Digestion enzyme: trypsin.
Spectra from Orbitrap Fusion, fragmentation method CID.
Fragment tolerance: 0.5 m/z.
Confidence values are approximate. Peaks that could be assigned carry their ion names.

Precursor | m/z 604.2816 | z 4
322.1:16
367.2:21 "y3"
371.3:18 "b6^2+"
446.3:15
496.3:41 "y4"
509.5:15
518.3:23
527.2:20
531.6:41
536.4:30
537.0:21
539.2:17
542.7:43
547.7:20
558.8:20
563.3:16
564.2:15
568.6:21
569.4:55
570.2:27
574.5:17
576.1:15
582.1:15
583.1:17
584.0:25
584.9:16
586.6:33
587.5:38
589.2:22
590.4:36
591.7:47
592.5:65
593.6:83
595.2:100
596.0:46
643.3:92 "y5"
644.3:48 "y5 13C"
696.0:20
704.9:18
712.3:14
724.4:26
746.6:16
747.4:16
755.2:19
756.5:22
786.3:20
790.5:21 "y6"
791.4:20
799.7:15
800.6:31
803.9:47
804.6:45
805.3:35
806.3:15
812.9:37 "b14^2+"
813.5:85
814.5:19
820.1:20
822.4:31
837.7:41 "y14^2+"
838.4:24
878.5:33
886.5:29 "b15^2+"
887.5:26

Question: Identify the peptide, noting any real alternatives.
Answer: QQHVTM(ox)PARDVDDDFFEYGK
Certainty: 99%

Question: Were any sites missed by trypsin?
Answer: Cleavage did not occur after R9; the total is 1.